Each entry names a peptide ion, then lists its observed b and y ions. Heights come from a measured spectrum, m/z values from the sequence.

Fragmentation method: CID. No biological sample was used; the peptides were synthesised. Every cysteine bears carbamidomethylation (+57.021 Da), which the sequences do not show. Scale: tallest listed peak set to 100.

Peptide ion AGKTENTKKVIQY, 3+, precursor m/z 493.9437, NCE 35
182.081 23 y1
244.129 1 b5^2+
257.161 4 b3
301.151 2 b6^2+
310.140 5 y2
351.674 4 b7^2+
358.208 5 b4
389.745 8 y6^2+
415.722 4 b8^2+
423.224 5 y3
440.269 12 y7^2+
479.769 20 b9^2+
487.251 3 b5
497.290 3 y8^2+
522.292 4 y4
529.304 10 b10^2+
561.811 13 y9^2+
585.846 54 b11^2+
601.294 12 b6
612.335 68 y10^2+
649.875 61 b12^2+
650.387 100 y5
676.383 22 y11^2+
702.342 7 b7
704.893 19 y12^2+
778.482 4 y6
830.437 5 b8
879.530 1 y7
958.532 1 b9
993.573 1 y8
1057.600 1 b10
1122.615 1 y9
1170.684 1 b11

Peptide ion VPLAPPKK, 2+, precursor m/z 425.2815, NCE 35
147.113 3 y1
197.128 7 b2
235.160 1 y4^2+
270.679 1 y5^2+
275.208 1 y2
310.213 4 b3
327.221 3 y6^2+
352.229 1 b7^2+
372.261 1 y3
375.747 100 y7^2+
381.250 12 b4
469.313 26 y4
478.302 1 b5
540.350 14 y5
575.355 1 b6
653.434 25 y6
703.450 7 b7
750.487 5 y7

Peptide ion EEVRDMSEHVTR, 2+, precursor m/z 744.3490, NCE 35
259.092 1 b2
276.167 1 y2
358.161 1 b3
375.235 2 y3
380.668 1 b6^2+
430.208 1 y7^2+
487.722 1 y8^2+
512.294 22 y4
514.262 5 b4
557.235 7 b9^2+
565.772 1 y9^2+
606.769 8 b10^2+
615.306 100 y10^2+
629.289 12 b5
641.337 3 y5
657.293 4 b11^2+
679.828 22 y11^2+
728.369 4 y6
760.329 1 b6
847.361 3 b7
859.409 18 y7
974.436 10 y8
976.404 18 b8
1113.463 3 b9
1130.537 1 y9
1212.531 3 b10
1229.606 1 y10
1313.579 4 b11
1358.648 1 y11

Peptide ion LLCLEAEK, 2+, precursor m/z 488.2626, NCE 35
147.113 1 y1
227.175 22 b2
276.155 2 y2
295.163 1 y5^2+
347.193 4 y3
375.179 13 y6^2+
387.206 13 b3
431.721 4 y7^2+
476.235 5 y4
500.290 1 b4
589.319 18 y5
629.333 2 b5
700.370 1 b6
749.350 100 y6
829.412 3 b7
862.434 5 y7